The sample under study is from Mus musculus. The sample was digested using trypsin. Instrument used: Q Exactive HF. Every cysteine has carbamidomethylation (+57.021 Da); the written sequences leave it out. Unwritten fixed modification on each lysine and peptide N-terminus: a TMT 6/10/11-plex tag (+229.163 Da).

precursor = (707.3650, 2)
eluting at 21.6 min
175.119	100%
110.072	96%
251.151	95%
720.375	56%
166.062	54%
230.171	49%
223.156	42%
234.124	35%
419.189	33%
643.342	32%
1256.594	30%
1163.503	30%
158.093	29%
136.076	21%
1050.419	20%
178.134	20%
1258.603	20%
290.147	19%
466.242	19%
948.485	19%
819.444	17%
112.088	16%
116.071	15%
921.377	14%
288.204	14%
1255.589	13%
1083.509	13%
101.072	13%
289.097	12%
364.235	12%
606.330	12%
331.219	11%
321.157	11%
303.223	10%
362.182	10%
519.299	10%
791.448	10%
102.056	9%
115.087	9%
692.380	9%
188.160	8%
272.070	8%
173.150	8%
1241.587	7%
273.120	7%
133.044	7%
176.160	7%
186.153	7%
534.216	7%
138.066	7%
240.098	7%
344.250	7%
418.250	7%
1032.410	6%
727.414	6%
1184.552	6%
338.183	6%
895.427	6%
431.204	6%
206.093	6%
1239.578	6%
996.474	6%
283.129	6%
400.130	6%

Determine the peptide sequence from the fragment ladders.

Neutral mass 1412.715 Da (precursor m/z 707.3650, 2+).

y ions read from the C-terminal end; the starting point is water plus a proton (19.018):
y1 175.119: +156.101 = R
y2 338.183: +163.064 = Y
y3 466.242: +128.059 = Q
y ion 895.427: +429.185 = a gap, left open
y ion 996.474: +101.047 = T
y ion 1083.509: +87.035 = S
Beyond the last y ion, up to the whole peptide (MH+): 330.21 = T with the terminal +229.16

b ions read from the N-terminal end; the starting point is a proton (1.007):
b1 331.219: +330.212 = T with the terminal +229.16
b2 418.250: +87.031 = S
b3 519.299: +101.049 = T
b4 606.330: +87.031 = S
b5 720.375: +114.045 = N
b6 819.444: +99.069 = V
b7 948.485: +129.041 = E
Beyond the last b ion, up to the whole peptide (MH+, less water): 447.23 = a gap, left open

Matched to TSTSNVEQYR, 1412.710 Da calc.

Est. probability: 0.99
Identified fragments: Q immonium at 101.072, E immonium at 102.056, R-NH3 immonium at 112.088, Y immonium at 136.076, y1-NH3 at 158.093, y1 at 175.119, intact tag at 230.171, a1 at 303.223, y2-NH3 at 321.157, b1 at 331.219, y2 at 338.183, b2 at 418.250, y3 at 466.242, b3 at 519.299, b4 at 606.330, a5 at 692.380, b5 at 720.375, a6 at 791.448, b6 at 819.444, y7 at 895.427, b7 at 948.485, y8 at 996.474, y9 at 1083.509